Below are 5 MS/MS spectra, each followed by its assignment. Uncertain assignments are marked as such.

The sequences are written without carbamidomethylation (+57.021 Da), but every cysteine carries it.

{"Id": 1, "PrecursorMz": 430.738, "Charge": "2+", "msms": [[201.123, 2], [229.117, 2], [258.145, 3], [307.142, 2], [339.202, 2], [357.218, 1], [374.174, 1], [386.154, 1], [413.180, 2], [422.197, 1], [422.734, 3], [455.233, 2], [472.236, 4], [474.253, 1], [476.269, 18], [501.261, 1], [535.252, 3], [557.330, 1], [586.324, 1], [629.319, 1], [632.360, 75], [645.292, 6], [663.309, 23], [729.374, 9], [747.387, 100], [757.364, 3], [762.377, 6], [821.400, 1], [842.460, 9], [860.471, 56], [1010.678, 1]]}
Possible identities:
1. LDGVK[Lactyl]EK (70%)
Assigned peaks:
y3+ 476.269
y5+ 632.360
y6+ 747.387
b2+ 229.117
y4-H2O+ 557.330
y6-H2O+ 729.374
a2+ 201.123
a3+ 258.145
parent+ 860.471

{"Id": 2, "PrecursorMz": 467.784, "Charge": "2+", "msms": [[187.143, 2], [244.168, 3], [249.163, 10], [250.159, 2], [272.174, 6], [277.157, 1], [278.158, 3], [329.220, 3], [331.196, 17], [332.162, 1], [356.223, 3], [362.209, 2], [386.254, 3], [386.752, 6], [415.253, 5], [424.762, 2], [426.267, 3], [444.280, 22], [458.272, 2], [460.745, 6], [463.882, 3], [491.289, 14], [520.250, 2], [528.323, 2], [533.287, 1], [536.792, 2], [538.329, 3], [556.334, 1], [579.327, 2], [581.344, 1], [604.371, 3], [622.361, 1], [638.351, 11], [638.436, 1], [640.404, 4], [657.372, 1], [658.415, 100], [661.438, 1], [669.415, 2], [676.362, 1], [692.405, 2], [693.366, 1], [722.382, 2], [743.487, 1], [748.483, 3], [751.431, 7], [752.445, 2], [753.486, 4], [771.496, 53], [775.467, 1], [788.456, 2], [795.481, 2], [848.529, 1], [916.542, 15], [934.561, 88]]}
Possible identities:
1. YLK[hydroxyisobutyryl]LSPK (90%)
Assigned peaks:
y2+ 244.168
y3+ 331.196
y4+ 444.280
y5+ 658.415
y6+ 771.496
y6++ 386.254
b2+ 277.157
b3+ 491.289
b4+ 604.371
b6+ 788.456
y4-H2O+ 426.267
y5-H2O+ 640.404
y6-H2O+ 753.486
a2+ 249.163
parent+ 934.561
int(K[hydroxyisobutyryl]LS) 415.253

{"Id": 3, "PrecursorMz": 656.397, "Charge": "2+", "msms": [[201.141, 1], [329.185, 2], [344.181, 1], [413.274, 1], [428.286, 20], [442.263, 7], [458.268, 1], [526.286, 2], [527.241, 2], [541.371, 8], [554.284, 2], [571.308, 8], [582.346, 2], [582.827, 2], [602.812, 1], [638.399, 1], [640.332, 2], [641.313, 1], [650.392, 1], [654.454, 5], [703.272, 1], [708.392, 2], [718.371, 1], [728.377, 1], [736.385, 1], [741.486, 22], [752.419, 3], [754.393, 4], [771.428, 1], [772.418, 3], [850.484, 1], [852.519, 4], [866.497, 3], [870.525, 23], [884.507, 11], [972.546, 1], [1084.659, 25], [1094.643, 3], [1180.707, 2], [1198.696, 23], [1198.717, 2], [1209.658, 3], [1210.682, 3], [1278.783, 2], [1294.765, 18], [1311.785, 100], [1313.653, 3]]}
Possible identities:
1. INK[hydroxyisobutyryl]ESLLPIAK (90%)
Assigned peaks:
y4+ 428.286
y5+ 541.371
y6+ 654.454
y7+ 741.486
y8+ 870.525
y9+ 1084.659
y10+ 1198.696
b3+ 442.263
b4+ 571.308
b6+ 771.428
b7+ 884.507
b9+ 1094.643
y8-H2O+ 852.519
b4-NH3+ 554.284
b5-H2O+ 640.332
b5-NH3+ 641.313
b6-NH3+ 754.393
b7-H2O+ 866.497
parent+ 1311.785
int(K[hydroxyisobutyryl]E) 344.181

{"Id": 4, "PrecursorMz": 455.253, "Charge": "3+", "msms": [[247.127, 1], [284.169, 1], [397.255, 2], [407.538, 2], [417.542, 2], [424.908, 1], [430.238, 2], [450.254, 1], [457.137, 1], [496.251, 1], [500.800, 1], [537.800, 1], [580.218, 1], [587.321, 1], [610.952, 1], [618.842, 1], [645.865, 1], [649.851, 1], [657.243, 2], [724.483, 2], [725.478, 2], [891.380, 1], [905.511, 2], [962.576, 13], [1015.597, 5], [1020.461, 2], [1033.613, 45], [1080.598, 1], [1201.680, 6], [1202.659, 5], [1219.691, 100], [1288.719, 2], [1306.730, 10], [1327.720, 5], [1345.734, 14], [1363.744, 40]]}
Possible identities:
1. GSWATHK[hydroxyisobutyryl]LLHK (85%)
Assigned peaks:
y2+ 284.169
y3+ 397.255
y5+ 724.483
y7+ 962.576
y8+ 1033.613
y9+ 1219.691
y10+ 1306.730
b9+ 1080.598
y8-H2O+ 1015.597
y9-H2O+ 1201.680
y9-NH3+ 1202.659
y10-H2O+ 1288.719
parent+ 1363.744

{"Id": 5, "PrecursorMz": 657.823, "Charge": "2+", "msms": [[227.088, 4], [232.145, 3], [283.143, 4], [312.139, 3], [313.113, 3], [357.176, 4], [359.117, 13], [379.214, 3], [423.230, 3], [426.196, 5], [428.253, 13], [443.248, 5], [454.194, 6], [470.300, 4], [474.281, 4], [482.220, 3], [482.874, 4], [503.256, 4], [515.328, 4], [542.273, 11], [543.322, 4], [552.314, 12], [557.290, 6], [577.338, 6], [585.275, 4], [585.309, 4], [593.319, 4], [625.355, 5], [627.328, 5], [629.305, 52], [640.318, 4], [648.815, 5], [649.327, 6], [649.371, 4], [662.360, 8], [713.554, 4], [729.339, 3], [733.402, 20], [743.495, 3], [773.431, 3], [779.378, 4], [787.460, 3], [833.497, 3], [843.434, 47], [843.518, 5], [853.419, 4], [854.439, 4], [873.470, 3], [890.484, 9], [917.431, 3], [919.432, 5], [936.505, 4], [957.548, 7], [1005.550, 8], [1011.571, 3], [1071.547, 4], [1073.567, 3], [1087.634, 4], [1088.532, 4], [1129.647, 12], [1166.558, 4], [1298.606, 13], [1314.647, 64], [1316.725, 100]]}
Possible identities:
1. ENDIK[hydroxyisobutyryl]SYFGR (90%)
Assigned peaks:
y2+ 232.145
y3+ 379.214
y4+ 542.273
y5+ 629.305
y6+ 843.434
y8+ 1071.547
b3+ 359.117
b4-H2O+ 454.194
parent-H2O++ 648.815
int(DIK[hydroxyisobutyryl]) 443.248
int(NDIK[hydroxyisobutyryl]) 557.290

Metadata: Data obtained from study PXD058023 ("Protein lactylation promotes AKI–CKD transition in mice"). organism=Mus musculus. Protease used: trypsin. These spectra were measured on timsTOF Pro. These are deconvoluted peaks, so an ion of higher charge, the precursor included, can appear at its 1+ m/z.